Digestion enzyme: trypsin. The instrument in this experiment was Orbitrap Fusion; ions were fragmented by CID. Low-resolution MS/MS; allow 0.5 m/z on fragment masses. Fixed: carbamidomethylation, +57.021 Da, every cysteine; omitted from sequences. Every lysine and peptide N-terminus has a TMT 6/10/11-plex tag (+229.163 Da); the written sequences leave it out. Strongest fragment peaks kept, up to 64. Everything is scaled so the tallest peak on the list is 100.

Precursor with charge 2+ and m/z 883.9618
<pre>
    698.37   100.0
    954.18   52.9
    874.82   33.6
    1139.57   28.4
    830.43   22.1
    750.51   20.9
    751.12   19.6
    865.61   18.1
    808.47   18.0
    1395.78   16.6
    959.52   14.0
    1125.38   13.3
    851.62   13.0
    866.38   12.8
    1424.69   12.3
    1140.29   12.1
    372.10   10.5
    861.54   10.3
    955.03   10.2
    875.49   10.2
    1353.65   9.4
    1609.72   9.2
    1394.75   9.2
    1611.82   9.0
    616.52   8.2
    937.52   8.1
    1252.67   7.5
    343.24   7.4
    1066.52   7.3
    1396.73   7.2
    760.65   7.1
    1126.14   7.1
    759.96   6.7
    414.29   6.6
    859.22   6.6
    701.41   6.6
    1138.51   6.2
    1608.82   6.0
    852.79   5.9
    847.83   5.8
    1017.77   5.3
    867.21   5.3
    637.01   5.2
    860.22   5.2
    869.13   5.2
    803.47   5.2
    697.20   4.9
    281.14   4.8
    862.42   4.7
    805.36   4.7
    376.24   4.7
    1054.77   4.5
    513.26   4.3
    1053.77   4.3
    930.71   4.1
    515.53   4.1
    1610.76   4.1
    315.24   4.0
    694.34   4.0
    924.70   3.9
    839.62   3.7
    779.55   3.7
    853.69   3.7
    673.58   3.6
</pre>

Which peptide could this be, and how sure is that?
LATGEEEGGGSSSK
Estimated confidence: 0.99

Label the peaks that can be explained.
{"a1": 315.24, "b1": 343.24, "y1": 376.24, "b2": 414.29, "y5": 694.34, "b5": 701.41, "y7": 808.47, "b6": 830.43, "p-H2O++": 874.82, "y8": 937.52, "b7": 959.52, "y9": 1066.52, "y11": 1252.67, "y12": 1353.65, "y13": 1424.69}

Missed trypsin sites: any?
No missed cleavages.

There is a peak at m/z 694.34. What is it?
The ion y5 accounts for m/z 694.34: the last 5 residues (GSSSK), charge 1+.